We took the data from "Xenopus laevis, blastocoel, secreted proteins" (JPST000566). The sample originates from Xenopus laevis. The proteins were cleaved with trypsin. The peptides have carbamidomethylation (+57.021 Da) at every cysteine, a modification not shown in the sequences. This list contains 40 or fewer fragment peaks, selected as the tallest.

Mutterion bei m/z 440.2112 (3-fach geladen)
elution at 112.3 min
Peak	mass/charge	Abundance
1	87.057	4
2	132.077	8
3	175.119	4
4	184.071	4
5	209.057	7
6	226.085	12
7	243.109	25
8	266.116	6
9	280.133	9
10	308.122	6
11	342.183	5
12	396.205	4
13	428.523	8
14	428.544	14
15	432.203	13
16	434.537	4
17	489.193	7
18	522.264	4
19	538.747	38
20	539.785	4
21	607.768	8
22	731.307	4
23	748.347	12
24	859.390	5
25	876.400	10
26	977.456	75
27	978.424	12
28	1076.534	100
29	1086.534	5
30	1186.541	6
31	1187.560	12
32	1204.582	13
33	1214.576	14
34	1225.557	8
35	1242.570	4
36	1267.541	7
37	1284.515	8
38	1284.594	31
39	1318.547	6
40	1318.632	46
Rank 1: NQVTQCRPCR [confident, 99%]
Modifications: only the fixed ones
Calculated mass: 1317.6030 Da
Mass error: +6.6 ppm
Intensity explained: 68%
Source protein: TNF receptor superfamily member 1A S homeolog precursor (tnfrsf1a.S, A9CPG4)
Species: Xenopus laevis
Measured neutral mass: 1317.612 Da
What each peak is: 175.12 -> y1; 432.20 -> y3; 748.35 -> y5; 876.40 -> y6; 977.46 -> y7; 1076.53 -> y8; 538.75 -> y8²⁺; 1204.58 -> y9; 243.11 -> b2; 342.18 -> b3; 731.31 -> b6; 859.39 -> y6-NH3; 1186.54 -> y9-H2O; 1187.56 -> y9-NH3; 226.09 -> b2-NH3; 87.06 -> a1; 434.54 -> precursor-NH3³⁺; 1318.63 -> precursor